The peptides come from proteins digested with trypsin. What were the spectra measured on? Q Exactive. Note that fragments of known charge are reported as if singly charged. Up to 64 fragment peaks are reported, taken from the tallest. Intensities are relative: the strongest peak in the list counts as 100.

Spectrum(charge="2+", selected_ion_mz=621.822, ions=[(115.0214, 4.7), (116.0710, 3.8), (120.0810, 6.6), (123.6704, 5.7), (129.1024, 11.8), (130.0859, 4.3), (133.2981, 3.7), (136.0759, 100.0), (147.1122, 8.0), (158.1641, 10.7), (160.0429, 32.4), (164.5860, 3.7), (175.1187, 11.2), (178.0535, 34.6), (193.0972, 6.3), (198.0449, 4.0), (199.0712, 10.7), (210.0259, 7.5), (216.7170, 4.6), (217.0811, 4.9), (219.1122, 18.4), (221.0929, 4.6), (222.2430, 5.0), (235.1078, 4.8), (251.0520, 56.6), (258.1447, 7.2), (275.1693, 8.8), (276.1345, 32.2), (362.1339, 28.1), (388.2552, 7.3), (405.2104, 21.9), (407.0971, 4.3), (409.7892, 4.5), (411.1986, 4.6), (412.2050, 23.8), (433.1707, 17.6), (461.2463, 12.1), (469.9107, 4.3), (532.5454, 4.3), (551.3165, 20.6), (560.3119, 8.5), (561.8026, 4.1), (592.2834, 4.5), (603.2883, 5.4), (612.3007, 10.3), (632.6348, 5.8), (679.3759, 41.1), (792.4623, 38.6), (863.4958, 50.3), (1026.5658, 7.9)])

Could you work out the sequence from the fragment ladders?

At charge 2+, a precursor m/z of 621.822 gives a neutral mass of 1241.629 Da.

Beginning at water plus a proton (19.018), read the y ions from the C-terminus:
y1 147.1122: +128.0944 = K
y2 275.1693: +128.0571 = Q
y3 388.2552: +113.0859 = L/I
y4 551.3165: +163.0613 = Y
y5 679.3759: +128.0594 = Q
y6 792.4623: +113.0864 = L/I
y7 863.4958: +71.0335 = A
y8 1026.5658: +163.0700 = Y
Going from the last y ion to the whole peptide (MH+): 216.07 = a gap that may be D + T, or E + S (this step gives no order)

That gives <216.07>YALQYLQK; these steps do not settle the rest. Leu and Ile weigh the same, so both are written L.

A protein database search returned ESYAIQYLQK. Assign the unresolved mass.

216.07 = ES (calculated 216.075)
Whole peptide: calculated 1241.629 Da, measured 1241.629.

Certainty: 0.99
Marked peaks:
  147.1122 y1
  275.1693 y2
  388.2552 y3
  551.3165 y4
  679.3759 y5
  792.4623 y6
  863.4958 y7
  1026.5658 y8
  217.0811 b2
  129.1024 y1-H2O
  130.0859 y1-NH3
  258.1447 y2-NH3
  199.0712 b2-H2O
  362.1339 b3-H2O
  433.1707 b4-H2O
  235.1078 YA internal
  405.2104 IQY internal
  136.0759 imm. Y